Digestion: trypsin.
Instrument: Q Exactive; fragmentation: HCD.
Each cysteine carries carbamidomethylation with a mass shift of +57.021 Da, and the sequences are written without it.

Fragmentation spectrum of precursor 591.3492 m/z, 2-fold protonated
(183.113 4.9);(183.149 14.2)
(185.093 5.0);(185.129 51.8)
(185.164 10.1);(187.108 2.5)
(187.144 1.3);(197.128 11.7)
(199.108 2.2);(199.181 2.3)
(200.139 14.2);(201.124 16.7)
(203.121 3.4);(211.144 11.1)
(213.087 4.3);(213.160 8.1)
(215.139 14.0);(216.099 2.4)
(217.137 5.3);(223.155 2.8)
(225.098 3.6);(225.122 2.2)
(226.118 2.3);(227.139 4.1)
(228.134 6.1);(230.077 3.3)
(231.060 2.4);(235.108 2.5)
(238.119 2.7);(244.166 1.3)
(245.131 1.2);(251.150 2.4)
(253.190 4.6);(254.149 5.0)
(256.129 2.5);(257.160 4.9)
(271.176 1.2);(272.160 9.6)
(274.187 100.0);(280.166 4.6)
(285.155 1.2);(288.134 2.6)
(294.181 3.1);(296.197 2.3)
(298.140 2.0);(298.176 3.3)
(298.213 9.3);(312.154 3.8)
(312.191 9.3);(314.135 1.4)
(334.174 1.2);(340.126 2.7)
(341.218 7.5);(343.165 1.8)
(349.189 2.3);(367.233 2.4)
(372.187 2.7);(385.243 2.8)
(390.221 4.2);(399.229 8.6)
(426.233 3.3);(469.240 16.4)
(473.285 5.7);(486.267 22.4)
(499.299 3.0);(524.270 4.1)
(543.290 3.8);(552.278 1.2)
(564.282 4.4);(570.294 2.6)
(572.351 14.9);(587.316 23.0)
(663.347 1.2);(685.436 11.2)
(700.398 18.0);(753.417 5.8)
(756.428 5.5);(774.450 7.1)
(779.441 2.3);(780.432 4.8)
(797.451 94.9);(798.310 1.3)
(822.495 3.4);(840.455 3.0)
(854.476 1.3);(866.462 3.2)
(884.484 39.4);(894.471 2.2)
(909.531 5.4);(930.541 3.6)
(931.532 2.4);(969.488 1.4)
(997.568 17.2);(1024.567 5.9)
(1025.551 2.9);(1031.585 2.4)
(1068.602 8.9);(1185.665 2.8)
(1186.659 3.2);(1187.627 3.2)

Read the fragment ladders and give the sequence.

The precursor m/z of 591.3492 at charge 2+ translates to a neutral mass of 1180.684 Da.

y series from the C-terminal end, starting value H2O + H+ (19.018):
y2 274.187: +255.169 = perhaps R + V (order unknown)
y4 486.267: +212.080 = perhaps D + P (order unknown)
y5 587.316: +101.049 = T
y6 700.398: +113.082 = L/I
y7 797.451: +97.053 = P
y8 884.484: +87.033 = S
y9 997.568: +113.084 = L/I
y10 1068.602: +71.034 = A
Remainder from the last y ion to MH+: 113.09 = L/I

Take a proton (1.007) as the start and read the b series from the N-terminus:
b2 185.129: +184.122 = perhaps A + L/I (order unknown)
b3 298.213: +113.084 = L/I
b4 385.243: +87.030 = S

So far the sequence reads LALSPLT[gap 212.080][gap 255.169], with masses in place of the unread parts. Mass does not tell L from I, so L stands for either.

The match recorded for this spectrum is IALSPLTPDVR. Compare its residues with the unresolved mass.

PD accounts for the 212.080 gap (calc. 212.080).
VR accounts for the 255.169 gap (calc. 255.170).
Peptide mass: 1180.682 Da (calculated).

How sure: almost certain, 99%
Ion assignments:
m/z 183.113: LS-H2O internal
m/z 183.149: PL-CO internal
m/z 185.093: SP internal
m/z 185.129: b2
m/z 187.144: LT-CO internal
m/z 197.128: LT-H2O internal
m/z 199.108: TP internal
m/z 201.124: LS internal
m/z 211.144: PL internal
m/z 213.087: PD internal
m/z 215.139: LT internal
m/z 254.149: ALS-H2O internal
m/z 257.160: y2-NH3
m/z 272.160: ALS internal
m/z 274.187: y2
m/z 280.166: LSP-H2O internal
m/z 285.155: y5-H2O++
m/z 294.181: PLT-H2O internal
m/z 298.176: LSP internal
m/z 298.213: b3
m/z 312.154: PDV internal
m/z 312.191: PLT internal
m/z 314.135: TPD internal
m/z 367.233: b4-H2O
m/z 372.187: y3-NH3
m/z 385.243: b4
m/z 390.221: y7-H2O++
m/z 399.229: y7++
m/z 469.240: y4-NH3
m/z 486.267: y4
m/z 524.270: PLTPD internal
m/z 570.294: y5-NH3
m/z 587.316: y5
m/z 700.398: y6
m/z 779.441: y7-H2O
m/z 780.432: y7-NH3
m/z 797.451: y7
m/z 884.484: y8
m/z 997.568: y9
m/z 1068.602: y10